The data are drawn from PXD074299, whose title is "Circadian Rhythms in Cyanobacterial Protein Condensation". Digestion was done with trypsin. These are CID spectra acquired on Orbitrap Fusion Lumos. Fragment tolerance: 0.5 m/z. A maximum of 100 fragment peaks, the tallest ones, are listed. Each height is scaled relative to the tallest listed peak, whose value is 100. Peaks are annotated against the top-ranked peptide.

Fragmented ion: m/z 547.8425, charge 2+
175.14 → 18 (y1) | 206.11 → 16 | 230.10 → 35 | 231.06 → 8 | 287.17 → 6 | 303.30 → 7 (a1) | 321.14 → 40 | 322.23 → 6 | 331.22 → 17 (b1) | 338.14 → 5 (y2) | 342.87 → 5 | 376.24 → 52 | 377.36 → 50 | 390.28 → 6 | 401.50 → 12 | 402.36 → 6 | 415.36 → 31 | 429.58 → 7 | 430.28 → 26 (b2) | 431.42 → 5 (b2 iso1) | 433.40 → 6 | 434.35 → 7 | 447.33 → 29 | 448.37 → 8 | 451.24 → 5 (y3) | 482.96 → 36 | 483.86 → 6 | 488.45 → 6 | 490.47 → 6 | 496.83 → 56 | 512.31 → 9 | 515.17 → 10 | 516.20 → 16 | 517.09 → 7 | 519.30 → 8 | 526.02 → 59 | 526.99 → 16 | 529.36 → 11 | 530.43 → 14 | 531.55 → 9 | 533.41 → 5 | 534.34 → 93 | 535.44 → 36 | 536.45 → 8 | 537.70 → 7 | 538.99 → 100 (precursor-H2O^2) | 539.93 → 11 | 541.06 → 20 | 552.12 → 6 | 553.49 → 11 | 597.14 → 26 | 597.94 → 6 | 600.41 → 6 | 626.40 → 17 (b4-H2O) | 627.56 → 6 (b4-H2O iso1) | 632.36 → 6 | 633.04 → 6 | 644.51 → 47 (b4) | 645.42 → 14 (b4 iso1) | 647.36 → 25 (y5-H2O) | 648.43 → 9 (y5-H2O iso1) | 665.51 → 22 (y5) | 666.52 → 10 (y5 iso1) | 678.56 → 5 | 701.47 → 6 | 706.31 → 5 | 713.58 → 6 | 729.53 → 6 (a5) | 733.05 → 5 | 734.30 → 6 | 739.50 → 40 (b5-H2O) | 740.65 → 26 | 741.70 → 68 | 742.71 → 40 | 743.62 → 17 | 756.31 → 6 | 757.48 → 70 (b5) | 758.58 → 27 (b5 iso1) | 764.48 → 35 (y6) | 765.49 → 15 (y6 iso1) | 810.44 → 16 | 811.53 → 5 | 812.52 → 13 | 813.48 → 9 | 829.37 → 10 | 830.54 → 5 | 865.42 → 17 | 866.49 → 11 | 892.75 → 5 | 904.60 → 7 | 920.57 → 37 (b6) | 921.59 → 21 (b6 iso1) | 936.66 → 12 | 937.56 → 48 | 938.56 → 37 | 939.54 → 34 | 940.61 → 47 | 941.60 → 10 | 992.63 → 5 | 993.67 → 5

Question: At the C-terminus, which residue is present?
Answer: Residue: arginine (R).

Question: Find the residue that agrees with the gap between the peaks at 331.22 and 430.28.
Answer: The spacing comes out at 99.06. That corresponds to valine (V), residue mass 99.07.

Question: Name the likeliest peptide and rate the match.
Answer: [TMT6plex]-TVLTIYR
Confidence: high

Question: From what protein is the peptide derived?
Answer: Acireductone dioxygenase (mtnD, Q31QM9), residues 2 to 8; number of other genes with the same peptide: 1.